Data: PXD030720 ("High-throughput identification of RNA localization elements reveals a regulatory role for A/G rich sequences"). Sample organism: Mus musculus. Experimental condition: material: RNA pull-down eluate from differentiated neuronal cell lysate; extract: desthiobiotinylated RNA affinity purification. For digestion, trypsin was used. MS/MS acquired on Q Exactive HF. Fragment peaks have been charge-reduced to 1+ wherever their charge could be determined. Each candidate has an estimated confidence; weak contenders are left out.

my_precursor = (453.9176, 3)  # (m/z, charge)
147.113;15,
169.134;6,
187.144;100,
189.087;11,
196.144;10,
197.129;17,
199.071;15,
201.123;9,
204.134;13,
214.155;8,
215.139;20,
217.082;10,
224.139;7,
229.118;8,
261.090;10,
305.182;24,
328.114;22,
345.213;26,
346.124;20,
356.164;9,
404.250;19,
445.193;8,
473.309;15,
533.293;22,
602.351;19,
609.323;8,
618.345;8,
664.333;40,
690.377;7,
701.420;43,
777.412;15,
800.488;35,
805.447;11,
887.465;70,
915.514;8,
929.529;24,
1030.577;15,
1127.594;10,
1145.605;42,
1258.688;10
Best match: TLDTEVVEKPTK (99%)
Mass error: +1.2 ppm
Bonds covered: 10 of 11
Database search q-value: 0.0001
Protein's organism: Mus musculus
Measured neutral mass: 1358.731 Da
Fragment matches: 147.113 is y(1); 345.213 is y(3); 473.309 is y(4); 602.351 is y(5); 701.420 is y(6); 800.488 is y(7); 929.529 is y(8); 1030.577 is y(9); 1145.605 is y(10); 1258.688 is y(11); 215.139 is b(2); 1127.594 is y(10)-H2O; 197.129 is b(2)-H2O; 187.144 is a(2); 189.087 is internal DT-CO; 199.071 is internal DT-H2O; 201.123 is internal LD-CO; 217.082 is internal DT; 229.118 is internal LD; 328.114 is internal DTE-H2O; 346.124 is internal DTE; 445.193 is internal DTEV